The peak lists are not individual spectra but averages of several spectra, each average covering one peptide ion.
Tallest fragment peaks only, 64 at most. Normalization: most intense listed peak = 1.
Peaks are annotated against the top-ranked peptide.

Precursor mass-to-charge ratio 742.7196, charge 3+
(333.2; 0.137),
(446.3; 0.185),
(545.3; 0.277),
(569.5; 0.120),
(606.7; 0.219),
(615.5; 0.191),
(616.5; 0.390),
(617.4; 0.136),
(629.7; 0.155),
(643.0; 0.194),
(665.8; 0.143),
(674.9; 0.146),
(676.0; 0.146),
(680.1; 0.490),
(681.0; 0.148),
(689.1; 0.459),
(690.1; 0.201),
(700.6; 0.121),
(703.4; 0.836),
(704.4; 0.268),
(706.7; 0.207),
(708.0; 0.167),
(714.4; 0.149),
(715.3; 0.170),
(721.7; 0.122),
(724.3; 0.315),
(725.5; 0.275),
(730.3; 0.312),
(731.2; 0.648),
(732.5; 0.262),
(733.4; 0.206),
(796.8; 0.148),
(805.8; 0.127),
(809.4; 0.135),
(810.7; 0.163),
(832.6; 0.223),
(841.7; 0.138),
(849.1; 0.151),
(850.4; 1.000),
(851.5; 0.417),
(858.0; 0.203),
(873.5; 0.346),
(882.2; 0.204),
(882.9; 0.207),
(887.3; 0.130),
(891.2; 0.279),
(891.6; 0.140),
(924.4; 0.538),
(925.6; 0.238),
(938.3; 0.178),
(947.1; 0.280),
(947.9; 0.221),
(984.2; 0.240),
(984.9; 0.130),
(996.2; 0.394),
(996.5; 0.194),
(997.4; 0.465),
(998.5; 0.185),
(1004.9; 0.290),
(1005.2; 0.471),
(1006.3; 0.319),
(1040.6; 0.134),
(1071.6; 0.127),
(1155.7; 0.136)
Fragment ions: 333.2 is y_3 +DAK, 446.3 is y_4 +I, 545.3 is y_5 +V, 616.5 is y_6 +A, 703.4 is y_7 +S, 850.4 is y_8 +F, 997.4 is y_9 +F, 1155.7 is y_11 +GT, 858.0 is y_16++, 924.4 is b_9, 1071.6 is b_10 +F, 615.5 is b_12++ +GT, 689.1 is b_13++ +F, 805.8 is b_15++ +FS, 841.7 is b_16++ +A, 891.2 is b_17++ +V, 1005.2 is b_19++ +ID, 1040.6 is b_20++ +A, 809.4 is b_8 or y_15++, 617.4 is y_6 isotope, 704.4 is y_7 isotope, 851.5 is y_8 isotope, 925.6 is b_9 isotope, 998.5 is y_9 isotope
Proposed sequence: IKVGNPAEDFGTFFSAVIDAK (99%)
Modified residues: none
Elemental formula: C103H156N24O31
Theoretical neutral mass: 2225.1368 Da
Protein match: Delta-1-pyrroline-5-carboxylate dehydrogenase, mitochondrial (Aldh4a1, P0C2X9)
Residues: 374-394
Organism: Rattus norvegicus
Order not fixed by the main ion series: I1-N5, P6-D9, G11-T12

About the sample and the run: Taxon: Rattus norvegicus. Peptides were fragmented with CID. Expect fragment mass errors of up to 0.5 m/z.